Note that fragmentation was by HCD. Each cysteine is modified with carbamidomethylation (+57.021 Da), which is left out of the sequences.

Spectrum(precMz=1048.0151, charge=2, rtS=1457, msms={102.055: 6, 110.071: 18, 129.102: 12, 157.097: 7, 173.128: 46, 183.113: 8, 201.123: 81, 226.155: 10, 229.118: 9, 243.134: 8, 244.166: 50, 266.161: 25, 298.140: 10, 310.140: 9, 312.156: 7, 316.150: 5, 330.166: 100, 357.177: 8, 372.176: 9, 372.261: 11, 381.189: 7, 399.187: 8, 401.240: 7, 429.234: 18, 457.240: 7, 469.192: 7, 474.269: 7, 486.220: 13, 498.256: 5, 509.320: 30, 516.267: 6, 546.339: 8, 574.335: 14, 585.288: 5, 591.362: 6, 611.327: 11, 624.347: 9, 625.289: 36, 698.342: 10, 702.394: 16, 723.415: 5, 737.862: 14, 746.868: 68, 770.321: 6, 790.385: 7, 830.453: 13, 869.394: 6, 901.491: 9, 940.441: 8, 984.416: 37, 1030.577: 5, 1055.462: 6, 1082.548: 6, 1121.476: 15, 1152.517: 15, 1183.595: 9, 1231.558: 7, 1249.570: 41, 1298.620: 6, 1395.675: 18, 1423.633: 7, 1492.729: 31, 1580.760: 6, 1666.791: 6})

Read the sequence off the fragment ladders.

Precursor record: m/z 1048.0151 | charge 2+ | neutral mass 2094.016 Da.

Start at 19.018 (water plus a proton) and follow the y series from the C-terminus:
y2 244.166: +225.148 = a gap, perhaps K + P
y3 372.261: +128.095 = K
y4 509.320: +137.059 = H
y5 624.347: +115.027 = D
y6 723.415: +99.068 = V
y ion 1082.548: +359.133 = a gap, left open
y ion 1183.595: +101.047 = T
y ion 1298.620: +115.025 = D
y ion 1395.675: +97.055 = P
y ion 1492.729: +97.054 = P
y ion 1666.791: +174.062 = a mass that would fit S + S
Final y -> MH+: 428.23 = a gap, left open

Here is the b series, read from the N-terminus and starting from a proton (1.007):
b2 201.123: +200.116 = a gap, perhaps L/I + S, or T + V
b3 330.166: +129.043 = E
b4 429.234: +99.068 = V
b5 516.267: +87.033 = S

b 516.267 plus y 1492.729 differs from the neutral mass plus two protons by 87.03 = S

Result: [200.116]EVSSPPDT[359.133]VDHK[225.148], incomplete where a mass is shown.

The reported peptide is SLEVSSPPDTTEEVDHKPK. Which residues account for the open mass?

200.116 Da is SL, whose residues add up to 200.116.
359.133 Da is TEE, whose residues add up to 359.133.
225.148 Da is PK, whose residues add up to 225.148.
Peptide mass: 2094.012 Da (calculated).

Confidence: 99%
Annotated peaks: 102.055 Imm-E; 110.071 Imm-H; 129.102 y1-H2O; 173.128 a2; 183.113 b2-H2O; 201.123 b2; 226.155 y2-H2O; 229.118 int(EV); 243.134 int(LE); 244.166 y2; 266.161 int(HK); 298.140 int(EVS-H2O); 310.140 int(PPD); 312.156 b3-H2O; 316.150 int(EVS); 330.166 b3; 372.261 y3; 381.189 int(DHK); 401.240 a4; 429.234 b4; 498.256 b5-H2O; 509.320 y4; 516.267 b5; 585.288 b6-H2O; 624.347 y5; 698.342 y12^2; 723.415 y6; 737.862 y13-H2O^2; 746.868 y13^2; 790.385 y14^2; 1082.548 y9; 1183.595 y10; 1298.620 y11; 1395.675 y12; 1492.729 y13; 1666.791 y15